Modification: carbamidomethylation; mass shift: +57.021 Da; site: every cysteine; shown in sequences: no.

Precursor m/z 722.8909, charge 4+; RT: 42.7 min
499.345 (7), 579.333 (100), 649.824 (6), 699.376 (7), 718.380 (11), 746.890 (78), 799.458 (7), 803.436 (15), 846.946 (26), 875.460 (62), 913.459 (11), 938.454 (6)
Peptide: INITDAAVDLLGSLGYDPNYGARPVKR
Confidence in the match: strong
Modifications: none; Calculated mass: 2887.5192 Da; Error: +5.3 ppm; Share of listed intensity explained: 94%; Bonds covered: 9 of 26; Measured neutral mass: 2887.534 Da; Residues the ladder does not order: I1-A7, V8-D9, Y16-D17, P18-R23, P24-R27
Peak labels:
499.345 7 y(4)
579.333 100 y(10)(2+)
649.824 6 none
699.376 7 b(7)
718.380 11 y(12)(2+)
746.890 78 y(13)(2+)
799.458 7 none
803.436 15 y(14)(2+)
846.946 26 y(15)(2+)
875.460 62 y(16)(2+)
913.459 11 b(9)
938.454 6 none

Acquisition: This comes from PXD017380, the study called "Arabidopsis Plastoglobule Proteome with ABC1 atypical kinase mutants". Taxonomy: Arabidopsis thaliana. Recorded for this sample: strain: Col-0; time: 2.5 weeks growth; medium: soil, 16 hour photoperiod. Protease: trypsin. The mass spectrometer was Q Exactive.